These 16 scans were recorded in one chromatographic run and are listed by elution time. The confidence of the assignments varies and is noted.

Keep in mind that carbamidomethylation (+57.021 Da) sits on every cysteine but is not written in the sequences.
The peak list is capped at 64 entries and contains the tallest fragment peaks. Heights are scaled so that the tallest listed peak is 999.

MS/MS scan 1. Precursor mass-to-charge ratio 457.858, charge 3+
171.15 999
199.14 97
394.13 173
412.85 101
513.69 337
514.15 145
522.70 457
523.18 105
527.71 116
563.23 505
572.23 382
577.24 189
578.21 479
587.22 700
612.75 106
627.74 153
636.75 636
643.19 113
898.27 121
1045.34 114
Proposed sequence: VVKEEGSEEGAAE and a calcium ion in place of two protons (+37.947 Da), position not fixed by the fragments
Posterior probability: 90%
Marked peaks:
171.15  a2
587.22  y11 2+
636.75  y12 2+
578.21  y11-H2O 2+
577.24  b11 2+
627.74  y12-H2O 2+
514.15  y5
898.27  y9-H2O
1045.34  y10
643.19  y6
199.14  b2

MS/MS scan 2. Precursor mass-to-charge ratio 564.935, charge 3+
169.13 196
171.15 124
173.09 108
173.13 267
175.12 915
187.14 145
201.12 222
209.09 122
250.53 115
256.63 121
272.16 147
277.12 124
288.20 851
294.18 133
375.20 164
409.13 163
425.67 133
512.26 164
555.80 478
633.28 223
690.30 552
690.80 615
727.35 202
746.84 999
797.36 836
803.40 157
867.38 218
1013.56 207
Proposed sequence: VTINTNSVDTNHAER with a sodium ion in place of a proton (+21.982 Da) (unlocalised)
Posterior probability: 90%
Marked peaks:
746.84  y13 2+
175.12  y1
797.36  y14 2+
690.80  y12 2+ 13C
690.30  y12 2+
173.13  a2
633.28  y11 2+
201.12  b2
727.35  y6
375.20  y3
512.26  y4
256.63  y4 2+

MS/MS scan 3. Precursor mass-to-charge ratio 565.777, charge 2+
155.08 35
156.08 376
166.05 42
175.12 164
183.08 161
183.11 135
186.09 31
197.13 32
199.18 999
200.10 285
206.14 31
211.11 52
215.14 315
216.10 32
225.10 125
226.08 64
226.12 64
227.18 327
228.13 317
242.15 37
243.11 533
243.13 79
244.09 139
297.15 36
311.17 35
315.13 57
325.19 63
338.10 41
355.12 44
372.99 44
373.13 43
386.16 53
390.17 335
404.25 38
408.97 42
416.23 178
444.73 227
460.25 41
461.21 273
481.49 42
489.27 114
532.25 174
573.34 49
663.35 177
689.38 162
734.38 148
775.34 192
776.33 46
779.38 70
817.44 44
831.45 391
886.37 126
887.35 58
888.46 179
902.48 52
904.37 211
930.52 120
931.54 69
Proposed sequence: LLENEAAFSH
Posterior probability: 99%
Marked peaks:
199.18  a2
243.11  y2
156.08  y1
390.17  y3
227.18  b2
215.14  LE-CO internal
461.21  y4
904.37  y8
775.34  y7
888.46  b8
532.25  y5
244.09  EN internal
886.37  y8-H2O
225.10  y2-H2O
243.13  LE internal
226.08  EN-H2O internal
887.35  y8-NH3
315.13  NEA internal
386.16  NEAA internal
355.12  ENE-H2O internal
373.13  ENE internal

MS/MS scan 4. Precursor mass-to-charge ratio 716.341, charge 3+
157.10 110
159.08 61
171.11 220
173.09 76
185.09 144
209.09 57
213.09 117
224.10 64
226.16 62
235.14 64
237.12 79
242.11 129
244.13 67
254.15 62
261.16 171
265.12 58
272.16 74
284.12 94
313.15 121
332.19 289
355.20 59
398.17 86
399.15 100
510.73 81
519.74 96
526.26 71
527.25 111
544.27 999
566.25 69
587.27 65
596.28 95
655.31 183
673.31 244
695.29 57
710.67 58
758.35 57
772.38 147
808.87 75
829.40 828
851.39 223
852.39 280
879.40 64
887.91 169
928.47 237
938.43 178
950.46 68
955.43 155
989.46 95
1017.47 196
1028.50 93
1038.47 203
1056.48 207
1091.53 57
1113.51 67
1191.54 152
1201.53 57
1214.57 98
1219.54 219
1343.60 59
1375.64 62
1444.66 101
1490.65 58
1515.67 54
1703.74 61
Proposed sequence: IGTTASTATETYVGVEPDANK, carrying a sodium ion in place of a proton (+21.982 Da) at an undetermined site
Posterior probability: 90%
Marked peaks:
544.27  y5
829.40  y8
332.19  y3
852.39  y16 2+
673.31  y6
928.47  y9
171.11  b2
1219.54  b12
1056.48  b11
1038.47  b11-H2O
1017.47  y20 2+
655.31  y6-H2O
938.43  y18 2+
261.16  y2
887.91  y17 2+
955.43  b10
1191.54  a12
772.38  y7
185.09  PD-CO internal
213.09  PD internal
527.25  y5-NH3
157.10  VG internal
1444.66  y13
284.12  PDA internal
398.17  PDAN internal
237.12  TY-CO internal
173.09  TA internal
808.87  y15 2+
272.16  b3
526.26  y5-H2O
244.13  y2-NH3
254.15  b3-H2O
1375.64  b14
159.08  GT internal
355.20  b4-H2O
1343.60  y12
265.12  TY internal
710.67  precursor-NH3 3+
758.35  y14 2+
1201.53  b12-H2O
1091.53  y10

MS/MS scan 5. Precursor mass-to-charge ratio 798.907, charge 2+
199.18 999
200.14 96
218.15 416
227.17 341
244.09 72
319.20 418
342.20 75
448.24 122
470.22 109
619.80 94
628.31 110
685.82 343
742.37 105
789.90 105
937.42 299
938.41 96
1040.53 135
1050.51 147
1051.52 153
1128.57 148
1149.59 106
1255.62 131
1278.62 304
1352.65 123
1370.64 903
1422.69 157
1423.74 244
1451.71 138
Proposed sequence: LIDQSTQEIVETAK with a sodium ion in place of a proton (+21.982 Da); the site is not settled
Posterior probability: 90%
Marked peaks:
199.18  a2
1370.64  y12
319.20  y3
218.15  y2
685.82  y12 2+
227.17  b2
1278.62  b11
937.42  b8
1051.52  b9 13C
1050.51  b9
1040.53  y9
1255.62  y11
448.24  y4
628.31  y11 2+
1149.59  b10
742.37  y13 2+
789.90  precursor-H2O 2+
200.14  y2-H2O
619.80  y11-NH3 2+
342.20  b3
244.09  DQ internal

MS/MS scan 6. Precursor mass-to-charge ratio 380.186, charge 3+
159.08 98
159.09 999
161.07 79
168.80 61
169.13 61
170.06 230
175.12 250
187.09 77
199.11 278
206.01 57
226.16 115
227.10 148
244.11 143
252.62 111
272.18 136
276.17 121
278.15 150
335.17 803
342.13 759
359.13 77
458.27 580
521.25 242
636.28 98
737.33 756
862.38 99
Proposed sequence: FKPEDWGMK as its M+1 isotope
Posterior probability: 99%
Marked peaks:
159.09  imm. W
335.17  y3
342.13  PED internal
199.11  PE-CO internal
521.25  y4
278.15  y2
227.10  PE internal
244.11  WG internal
276.17  b2
226.16  KP internal
252.62  y4-NH3 2+
862.38  y7
636.28  y5
359.13  DWG internal

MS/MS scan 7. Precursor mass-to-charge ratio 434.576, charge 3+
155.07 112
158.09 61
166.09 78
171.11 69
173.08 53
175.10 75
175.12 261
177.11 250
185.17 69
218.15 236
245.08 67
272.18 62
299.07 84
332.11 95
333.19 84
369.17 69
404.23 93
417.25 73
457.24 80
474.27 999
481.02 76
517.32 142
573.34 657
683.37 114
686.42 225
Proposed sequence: LASDEVLVGLER as its M+1 isotope
Posterior probability: 90%
Marked peaks:
474.27  y4
573.34  y5
175.12  y1
686.42  y6
332.11  SDE internal
457.24  y4-NH3
417.25  y3
171.11  GL internal
245.08  DE internal
158.09  y1-NH3

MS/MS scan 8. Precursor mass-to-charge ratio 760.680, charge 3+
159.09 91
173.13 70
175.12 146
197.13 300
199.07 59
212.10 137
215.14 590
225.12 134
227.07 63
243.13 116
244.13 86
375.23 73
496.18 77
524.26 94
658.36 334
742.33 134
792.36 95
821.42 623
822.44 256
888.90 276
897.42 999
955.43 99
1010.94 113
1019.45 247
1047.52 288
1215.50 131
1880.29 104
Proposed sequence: no peptide assigned

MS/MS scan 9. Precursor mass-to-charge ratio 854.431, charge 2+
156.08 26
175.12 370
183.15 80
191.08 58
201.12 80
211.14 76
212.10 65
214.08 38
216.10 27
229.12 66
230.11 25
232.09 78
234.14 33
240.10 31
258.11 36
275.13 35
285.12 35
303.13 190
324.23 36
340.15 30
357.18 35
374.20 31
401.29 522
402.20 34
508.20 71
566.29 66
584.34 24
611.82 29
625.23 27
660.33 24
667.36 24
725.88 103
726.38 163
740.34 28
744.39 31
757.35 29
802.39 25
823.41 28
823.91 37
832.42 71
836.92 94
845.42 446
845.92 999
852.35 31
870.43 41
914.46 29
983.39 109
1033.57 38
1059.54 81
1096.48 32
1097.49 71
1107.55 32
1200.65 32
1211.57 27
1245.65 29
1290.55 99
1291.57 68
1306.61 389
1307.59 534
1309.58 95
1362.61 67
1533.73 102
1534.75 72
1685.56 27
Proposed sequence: none found

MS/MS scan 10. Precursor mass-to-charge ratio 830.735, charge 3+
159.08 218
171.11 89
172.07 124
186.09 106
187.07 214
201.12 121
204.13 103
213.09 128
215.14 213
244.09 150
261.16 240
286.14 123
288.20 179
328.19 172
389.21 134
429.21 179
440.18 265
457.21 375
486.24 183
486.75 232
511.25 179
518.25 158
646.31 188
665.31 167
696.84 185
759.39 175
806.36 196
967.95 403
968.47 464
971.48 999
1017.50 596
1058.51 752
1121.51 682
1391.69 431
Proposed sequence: GEGNVVIDLSDPTLSPDIQEQGGK, carrying a sodium ion in place of a proton (+21.982 Da) at an undetermined site
Posterior probability: 90%
Marked peaks:
971.48  y9
1058.51  y10
1121.51  b11
1017.50  y19 2+
967.95  y18 2+
457.21  b5
440.18  b5-NH3
261.16  y3
159.08  a2
187.07  b2
215.14  TL internal
806.36  b8
646.31  y6
486.24  y9 2+
429.21  y8-NH3 2+
759.39  y7
518.25  y5
244.09  b3
389.21  y4
213.09  DP internal
172.07  GN internal
201.12  LS internal
186.09  QG internal
204.13  y2

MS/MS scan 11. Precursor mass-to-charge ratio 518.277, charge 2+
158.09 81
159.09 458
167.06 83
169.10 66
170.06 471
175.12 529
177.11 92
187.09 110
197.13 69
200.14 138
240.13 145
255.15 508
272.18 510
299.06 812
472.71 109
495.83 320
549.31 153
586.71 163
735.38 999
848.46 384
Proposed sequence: WLGELFNR as its M+1 isotope
Posterior probability: 99%
Marked peaks:
735.38  y6
175.12  y1
272.18  a2
159.09  imm. W
848.46  y7
549.31  y4
158.09  y1-NH3

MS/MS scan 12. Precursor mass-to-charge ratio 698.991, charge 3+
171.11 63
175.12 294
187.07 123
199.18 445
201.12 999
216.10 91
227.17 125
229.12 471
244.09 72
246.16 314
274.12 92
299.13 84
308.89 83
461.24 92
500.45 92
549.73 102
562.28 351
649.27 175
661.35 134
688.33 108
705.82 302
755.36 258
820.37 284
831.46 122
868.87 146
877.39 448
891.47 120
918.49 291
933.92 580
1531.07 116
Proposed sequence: DILDEVLAEGNDSQQAEAR and a sodium ion in place of a proton (+21.982 Da), position not fixed by the fragments
Posterior probability: 40%
Marked peaks:
201.12  a2
933.92  y17 2+
229.12  b2
877.39  y16 2+
199.18  IL-CO internal
246.16  y2
705.82  y13 2+
175.12  y1
755.36  y14 2+
649.27  y12 2+
868.87  y16-NH3 2+
227.17  IL internal
216.10  SQ internal

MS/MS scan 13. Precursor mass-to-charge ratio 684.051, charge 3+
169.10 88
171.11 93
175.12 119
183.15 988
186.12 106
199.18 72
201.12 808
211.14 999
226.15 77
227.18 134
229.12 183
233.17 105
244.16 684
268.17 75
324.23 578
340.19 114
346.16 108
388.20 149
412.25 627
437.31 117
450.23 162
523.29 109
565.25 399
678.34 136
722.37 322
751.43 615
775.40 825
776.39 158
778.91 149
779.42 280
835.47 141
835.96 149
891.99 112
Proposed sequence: VAPLLLFAECGKPLEPAPK
Posterior probability: 90%
Marked peaks:
244.16  y2
412.25  y4
751.43  y7
324.23  PLL internal
722.37  y13 2+
778.91  y14 2+
437.31  PLLL internal
340.19  PLE internal
891.99  y16 2+
523.29  y5-H2O
346.16  CGK internal
171.11  b2
226.15  y2-H2O
268.17  b3

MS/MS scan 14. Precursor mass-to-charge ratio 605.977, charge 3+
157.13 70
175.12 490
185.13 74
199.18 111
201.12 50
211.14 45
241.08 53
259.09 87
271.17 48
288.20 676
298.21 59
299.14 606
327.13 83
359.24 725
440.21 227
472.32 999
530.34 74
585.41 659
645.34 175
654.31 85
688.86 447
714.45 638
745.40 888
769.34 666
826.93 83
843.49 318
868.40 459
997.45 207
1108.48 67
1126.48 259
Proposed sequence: YYLSPEQAQAILELR with a sodium ion in place of a proton (+21.982 Da) (unlocalised)
Posterior probability: 90%
Marked peaks:
745.40  y13 2+
288.20  y2
714.45  y6
299.14  a2
175.12  y1
688.86  y12 2+
440.21  b3
645.34  y11 2+
327.13  b2
826.93  y14 2+
185.13  AI internal
157.13  AI-CO internal
298.21  AIL internal
201.12  LS internal
271.17  y2-NH3

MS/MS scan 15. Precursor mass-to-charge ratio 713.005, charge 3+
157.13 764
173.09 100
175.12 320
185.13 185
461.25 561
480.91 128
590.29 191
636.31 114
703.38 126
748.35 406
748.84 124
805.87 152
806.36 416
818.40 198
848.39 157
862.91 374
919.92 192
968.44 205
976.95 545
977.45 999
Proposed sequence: ALNDLDIQEGLDDLEGSAAR and a sodium ion in place of a proton (+21.982 Da), position not fixed by the fragments
Posterior probability: 40%
Marked peaks:
977.45  y18 2+ 13C
157.13  a2
461.25  y5
976.95  y18 2+
748.35  y14 2+
175.12  y1
968.44  y18-NH3 2+
818.40  y8
919.92  y17 2+
590.29  y6
185.13  b2
805.87  y15 2+
703.38  y7

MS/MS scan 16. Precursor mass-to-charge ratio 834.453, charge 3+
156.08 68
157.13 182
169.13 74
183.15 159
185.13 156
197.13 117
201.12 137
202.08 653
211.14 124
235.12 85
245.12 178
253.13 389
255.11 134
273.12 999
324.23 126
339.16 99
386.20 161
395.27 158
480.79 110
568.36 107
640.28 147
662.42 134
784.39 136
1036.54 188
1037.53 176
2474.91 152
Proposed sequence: NSALPILAATLLADTPVTVCNLPH
Posterior probability: 90%
Marked peaks:
273.12  b3
202.08  b2
253.13  y2
1036.54  y9
157.13  AL-CO internal
245.12  a3
386.20  b4
183.15  LP-CO internal
395.27  ALPI internal
185.13  AL internal
640.28  y5
201.12  VT internal
255.11  b3-H2O
324.23  LPI internal
211.14  LP internal
197.13  PV internal
235.12  y2-H2O
169.13  PV-CO internal
156.08  y1

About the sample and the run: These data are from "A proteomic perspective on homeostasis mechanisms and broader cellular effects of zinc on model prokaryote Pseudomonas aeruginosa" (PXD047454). Source species: Pseudomonas aeruginosa PAO1. Proteins were proteolysed with trypsin. Mass spectrometer: Q Exactive.